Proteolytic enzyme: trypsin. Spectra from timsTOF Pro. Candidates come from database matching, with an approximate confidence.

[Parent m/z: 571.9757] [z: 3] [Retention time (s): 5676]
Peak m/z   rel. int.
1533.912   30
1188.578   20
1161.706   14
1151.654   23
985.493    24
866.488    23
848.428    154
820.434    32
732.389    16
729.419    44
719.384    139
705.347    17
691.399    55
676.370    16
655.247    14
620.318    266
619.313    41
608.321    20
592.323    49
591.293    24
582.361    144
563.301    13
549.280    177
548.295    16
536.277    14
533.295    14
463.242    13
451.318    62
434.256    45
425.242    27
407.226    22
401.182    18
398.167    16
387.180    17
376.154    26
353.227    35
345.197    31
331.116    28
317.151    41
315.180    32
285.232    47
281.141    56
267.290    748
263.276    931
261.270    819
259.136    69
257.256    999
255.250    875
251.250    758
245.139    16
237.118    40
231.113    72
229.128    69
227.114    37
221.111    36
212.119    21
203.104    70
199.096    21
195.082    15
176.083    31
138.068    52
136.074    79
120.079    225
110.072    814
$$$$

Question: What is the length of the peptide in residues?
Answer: 9 residues.

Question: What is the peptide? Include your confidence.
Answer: {"(tmtpro)-EDAVEHFMK(tmtpro)": "99%"}

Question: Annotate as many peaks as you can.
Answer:
110.072 → H immonium
120.079 → F immonium
434.256 → b1+
451.318 → y1+
549.280 → b2+
582.361 → y2+
592.323 → a3+
620.318 → b3+
719.384 → b4+
729.419 → y3+
820.434 → a5+
848.428 → b5+
866.488 → y4+
985.493 → b6+